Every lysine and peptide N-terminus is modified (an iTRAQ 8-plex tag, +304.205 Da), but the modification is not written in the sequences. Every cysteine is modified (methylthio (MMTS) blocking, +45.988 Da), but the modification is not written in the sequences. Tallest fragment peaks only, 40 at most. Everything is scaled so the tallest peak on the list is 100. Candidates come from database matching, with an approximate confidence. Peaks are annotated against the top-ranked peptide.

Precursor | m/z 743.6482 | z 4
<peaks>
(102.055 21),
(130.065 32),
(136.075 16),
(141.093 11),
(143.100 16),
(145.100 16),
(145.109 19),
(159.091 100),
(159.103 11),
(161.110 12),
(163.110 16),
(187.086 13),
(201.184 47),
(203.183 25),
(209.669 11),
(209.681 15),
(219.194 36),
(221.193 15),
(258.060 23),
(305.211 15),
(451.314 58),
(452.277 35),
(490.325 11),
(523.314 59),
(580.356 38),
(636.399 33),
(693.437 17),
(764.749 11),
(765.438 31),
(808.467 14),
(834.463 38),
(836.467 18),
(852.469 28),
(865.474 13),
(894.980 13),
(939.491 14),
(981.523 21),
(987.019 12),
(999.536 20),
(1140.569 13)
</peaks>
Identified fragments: 451.31 -> y1+ +K | 580.36 -> y2+ +E | 693.44 -> y3+ +L | 808.47 -> y4+ +D | 836.47 -> y10++ | 987.02 -> y12++ +WD | 452.28 -> b1+ +F | 523.31 -> b2+ +A | 636.40 -> b3+ +L | 765.44 -> b4+ +E | 852.47 -> b5+ +S | 999.54 -> b6+ +F | 834.46 -> b5-H2O+ | 981.52 -> b6-H2O+ | 490.33 -> int(GK) | 102.06 -> immonium E | 159.09 -> immonium W | 305.21 -> cleaved tag
Candidates:
* FALESFWDGKSSAEDLEK (confidence 0.99)
PTMs: only the fixed ones; Formula: C114[13C]21H207N30[15N]3O41; Calculated monoisotopic mass: 2970.5743 Da; Precursor error: -3.6 ppm; Cleavages seen: 11 of 17; Measured neutral mass: 2970.564 Da

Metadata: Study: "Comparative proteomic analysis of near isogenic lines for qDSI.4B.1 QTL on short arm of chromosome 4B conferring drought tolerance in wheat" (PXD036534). The sample was obtained from Triticum aestivum. Conditions of this sample: strain: near-isogenic line pair qDSI.4B.1-8; material: flag leaf; time: 7 days after anthesis; fraction: 8. Digest: trypsin. The mass spectrometer was Q Exactive HF.